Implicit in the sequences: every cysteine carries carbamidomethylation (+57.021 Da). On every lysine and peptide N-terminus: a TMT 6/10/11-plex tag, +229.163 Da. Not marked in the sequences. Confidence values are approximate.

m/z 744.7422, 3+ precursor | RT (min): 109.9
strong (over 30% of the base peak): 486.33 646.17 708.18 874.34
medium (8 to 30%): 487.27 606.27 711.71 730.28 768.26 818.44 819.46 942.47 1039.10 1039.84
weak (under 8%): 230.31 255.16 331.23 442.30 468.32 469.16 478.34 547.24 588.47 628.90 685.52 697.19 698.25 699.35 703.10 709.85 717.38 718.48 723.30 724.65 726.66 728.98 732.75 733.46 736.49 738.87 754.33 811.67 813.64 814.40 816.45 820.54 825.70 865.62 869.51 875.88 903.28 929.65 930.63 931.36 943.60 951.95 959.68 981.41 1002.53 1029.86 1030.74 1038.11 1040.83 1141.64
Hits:
* TFQPDKDMLPN[+0.9840]LTPR (confidence 99%)
Modified residues: deamidation on N11
Chemical formula: C94[13C]8H164N22[15N]2O29S
Monoisotopic mass: 2231.2026 Da
Mass error: +1.0 ppm
Matched intensity: 64%
Bonds covered: 9 of 14
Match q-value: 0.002
Taxon: Paratrimastix pyriformis
Ion assignments: {"y2-NH3+": 255.16, "b1+": 331.23, "y4-H2O+": 468.32, "y4-H2O+ M+1": 469.16, "b2+": 478.34, "y4+": 486.33, "y4+ M+1": 487.27, "b3+": 606.27, "b7++": 646.17, "y6+": 698.25, "y10++": 708.18, "b8++": 711.71, "b9++": 768.26, "b10++": 816.45, "b5+": 818.44, "b5+ M+1": 819.46, "b11++": 874.34, "y8+": 942.47, "y8+ M+1": 943.60}

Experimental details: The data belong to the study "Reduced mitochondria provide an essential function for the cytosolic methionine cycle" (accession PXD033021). The sample comes from Paratrimastix pyriformis. Recorded for this sample: material: cells; tmt channels: differential centrifugation subcellular fractions (LOPIT). Protease: trypsin. Run on Orbitrap Fusion, fragmented with CID. Fragment tolerance: 0.5 m/z.